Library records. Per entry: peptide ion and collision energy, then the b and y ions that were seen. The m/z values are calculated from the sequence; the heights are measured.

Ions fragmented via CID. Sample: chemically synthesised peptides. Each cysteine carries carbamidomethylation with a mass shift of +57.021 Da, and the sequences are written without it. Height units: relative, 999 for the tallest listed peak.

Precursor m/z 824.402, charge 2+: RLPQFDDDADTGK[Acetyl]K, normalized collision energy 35
270.192 = 30 (b2), 317.218 = 70 (y2), 374.240 = 70 (y3), 475.287 = 619 (y4), 495.304 = 40 (b4), 529.749 = 10 (b9++)
590.314 = 60 (y5), 641.283 = 10 (y11++), 642.372 = 70 (b5), 661.352 = 350 (y6), 689.810 = 30 (y12++), 751.350 = 60 (b13++)
757.399 = 350 (b6), 776.378 = 250 (y7), 872.426 = 360 (b7), 891.405 = 230 (y8), 987.453 = 529 (b8), 1006.432 = 50 (y9)
1058.490 = 100 (b9), 1153.501 = 40 (y10), 1173.517 = 999 (b10), 1274.565 = 100 (b11), 1331.586 = 110 (b12), 1378.612 = 110 (y12)
1491.696 = 20 (y13), 1501.692 = 210 (b13)

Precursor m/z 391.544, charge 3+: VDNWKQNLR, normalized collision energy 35
215.103 = 110 (b2), 265.656 = 10 (y4++), 288.203 = 10 (y2), 322.164 = 10 (b5++), 329.146 = 50 (b3), 386.193 = 20 (b6++)
402.246 = 40 (y3), 422.743 = 110 (y6++), 479.764 = 879 (y7++), 530.305 = 40 (y4), 537.278 = 999 (y8++)

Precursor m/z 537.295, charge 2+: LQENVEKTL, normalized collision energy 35
233.150 = 290 (y2), 242.150 = 450 (b2), 361.245 = 280 (y3), 371.193 = 140 (b3), 421.224 = 30 (b7++), 471.748 = 919 (b8++)
480.753 = 230 (y8++), 485.235 = 70 (b4), 490.287 = 360 (y4), 584.304 = 260 (b5), 589.356 = 100 (y5), 703.398 = 280 (y6)
713.346 = 270 (b6), 832.441 = 999 (y7), 841.441 = 470 (b7), 942.489 = 230 (b8), 960.500 = 60 (y8)

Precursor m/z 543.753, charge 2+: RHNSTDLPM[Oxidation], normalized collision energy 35
166.053 = 40 (y1), 263.106 = 729 (y2), 294.167 = 30 (b2), 356.162 = 30 (b6++), 376.190 = 130 (y3), 408.210 = 30 (b3)
412.704 = 60 (b7++), 461.230 = 200 (b8++), 491.217 = 60 (y4), 495.242 = 80 (b4), 592.265 = 10 (y5), 596.290 = 30 (b5)
679.297 = 10 (y6), 711.317 = 190 (b6), 793.340 = 20 (y7), 824.401 = 999 (b7)

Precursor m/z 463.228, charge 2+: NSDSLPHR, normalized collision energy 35
175.119 = 66 (y1), 202.082 = 187 (b2), 305.177 = 22 (y5++), 312.178 = 44 (y2), 317.109 = 66 (b3), 362.690 = 88 (y6++)
404.141 = 88 (b4), 406.206 = 165 (y7++), 409.231 = 999 (y3), 517.225 = 121 (b5), 522.315 = 132 (y4), 609.347 = 307 (y5)
724.374 = 351 (y6), 751.337 = 77 (b7), 811.406 = 22 (y7)

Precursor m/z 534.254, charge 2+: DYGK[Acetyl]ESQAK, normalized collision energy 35
218.150 = 70 (y2), 279.098 = 230 (b2), 318.137 = 10 (b5++), 336.119 = 50 (b3), 346.208 = 50 (y3), 366.698 = 20 (y6++)
395.209 = 260 (y7++), 433.241 = 270 (y4), 476.740 = 140 (y8++), 506.225 = 280 (b4), 562.283 = 579 (y5), 635.267 = 140 (b5)
722.299 = 40 (b6), 732.389 = 100 (y6), 789.410 = 999 (y7), 850.358 = 70 (b7), 921.395 = 110 (b8)

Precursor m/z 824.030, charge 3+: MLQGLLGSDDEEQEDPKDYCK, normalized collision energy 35
373.190 = 30 (b3), 405.694 = 50 (y6++), 430.212 = 20 (b4), 470.207 = 30 (y3), 527.729 = 40 (y8++), 543.296 = 100 (b5)
585.234 = 20 (y4), 591.758 = 20 (y9++), 656.380 = 160 (b6), 713.401 = 70 (b7), 720.801 = 20 (y11++), 778.315 = 50 (y12++)
800.433 = 50 (b8), 810.381 = 100 (y6), 835.828 = 70 (y13++), 879.344 = 210 (y14++), 907.855 = 999 (y15++), 915.460 = 10 (b9)
925.408 = 20 (y7), 943.428 = 50 (b17++), 964.397 = 599 (y16++), 1020.939 = 30 (y17++), 1049.449 = 330 (y18++), 1054.451 = 40 (y8)
1113.479 = 110 (y19++), 1159.530 = 10 (b11), 1162.488 = 30 (b20++), 1170.021 = 20 (y20++), 1288.573 = 20 (b12), 1416.631 = 10 (b13)
1660.701 = 10 (b15)

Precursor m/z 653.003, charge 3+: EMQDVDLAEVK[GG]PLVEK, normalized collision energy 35
244.658 = 10 (y4++), 261.090 = 40 (b2), 276.155 = 30 (y2), 293.184 = 30 (y5++), 375.224 = 30 (y3), 389.149 = 20 (b3)
414.253 = 250 (y6++), 463.787 = 280 (y7++), 488.308 = 40 (y4), 504.176 = 10 (b4), 528.308 = 270 (y8++), 563.827 = 180 (y9++)
585.361 = 719 (y5), 603.244 = 40 (b5), 620.369 = 340 (y10++), 677.882 = 999 (y11++), 686.824 = 20 (b11++), 718.271 = 30 (b6)
727.417 = 490 (y12++), 784.930 = 799 (y13++), 791.893 = 20 (b13++), 827.499 = 90 (y6), 831.355 = 40 (b7), 841.427 = 230 (b14++)
848.959 = 200 (y14++), 902.392 = 30 (b8), 905.948 = 30 (b15++), 914.480 = 20 (y15++), 926.567 = 40 (y7), 1031.435 = 20 (b9)
1055.609 = 20 (y8), 1126.647 = 10 (y9)

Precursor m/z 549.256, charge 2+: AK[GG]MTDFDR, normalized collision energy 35
175.119 = 40 (y1), 290.146 = 30 (y2), 314.182 = 210 (b2), 437.214 = 200 (y3), 445.223 = 190 (b3), 513.737 = 180 (y7++)
653.289 = 380 (y5), 661.297 = 90 (b5), 784.329 = 999 (y6), 808.366 = 20 (b6), 923.393 = 50 (b7)